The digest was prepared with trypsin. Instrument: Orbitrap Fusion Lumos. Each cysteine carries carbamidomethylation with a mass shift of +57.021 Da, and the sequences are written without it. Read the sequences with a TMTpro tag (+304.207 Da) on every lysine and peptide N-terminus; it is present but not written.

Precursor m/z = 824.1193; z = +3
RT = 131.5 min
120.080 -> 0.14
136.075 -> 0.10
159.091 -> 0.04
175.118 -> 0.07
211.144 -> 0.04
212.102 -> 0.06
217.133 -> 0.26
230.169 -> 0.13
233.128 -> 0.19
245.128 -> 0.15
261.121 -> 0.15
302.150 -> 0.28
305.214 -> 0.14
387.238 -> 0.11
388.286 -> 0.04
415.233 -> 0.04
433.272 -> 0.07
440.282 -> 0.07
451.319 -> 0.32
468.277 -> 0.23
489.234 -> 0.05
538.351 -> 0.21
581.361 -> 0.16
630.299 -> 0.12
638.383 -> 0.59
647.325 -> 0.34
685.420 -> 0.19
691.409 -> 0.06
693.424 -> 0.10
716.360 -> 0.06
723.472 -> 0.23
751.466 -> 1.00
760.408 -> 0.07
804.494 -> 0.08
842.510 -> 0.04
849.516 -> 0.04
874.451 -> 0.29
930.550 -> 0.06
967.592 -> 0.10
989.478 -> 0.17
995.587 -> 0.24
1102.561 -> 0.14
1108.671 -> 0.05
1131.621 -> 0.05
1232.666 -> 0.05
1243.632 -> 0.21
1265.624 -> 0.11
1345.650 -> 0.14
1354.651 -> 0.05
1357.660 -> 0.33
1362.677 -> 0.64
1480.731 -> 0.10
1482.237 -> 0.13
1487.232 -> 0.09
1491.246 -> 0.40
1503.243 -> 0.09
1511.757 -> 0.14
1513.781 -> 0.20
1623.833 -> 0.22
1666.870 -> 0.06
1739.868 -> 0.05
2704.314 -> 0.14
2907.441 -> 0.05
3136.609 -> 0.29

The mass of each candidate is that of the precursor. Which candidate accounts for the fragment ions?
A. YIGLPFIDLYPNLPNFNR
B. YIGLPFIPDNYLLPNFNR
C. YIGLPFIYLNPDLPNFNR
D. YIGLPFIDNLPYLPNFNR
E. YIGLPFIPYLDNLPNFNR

The answer is E. Matched b and y ions: 11 for A, 11 for B, 10 for C, 10 for D and 14 for E.

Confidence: 99%
Fragment annotation: 175.118 y1, 647.325 y5, 760.408 y6, 874.451 y7, 989.478 y8, 1102.561 y9, 1265.624 y10, 1362.677 y11, 468.277 b1, 581.361 b2, 638.383 b3, 751.466 b4, 995.587 b6, 1108.671 b7, 630.299 y5-NH3, 1345.650 y11-NH3, 440.282 a1, 723.472 a4, 967.592 a6, 211.144 int LP, 212.102 int PN, 217.133 int PF-CO, 233.128 int PY-CO, 245.128 int PF, 261.121 int PY, 415.233 int GLPF, 489.234 int PYLD, 716.360 int PYLDNL, 120.080 Imm-F, 136.075 Imm-Y, 305.214 tag ion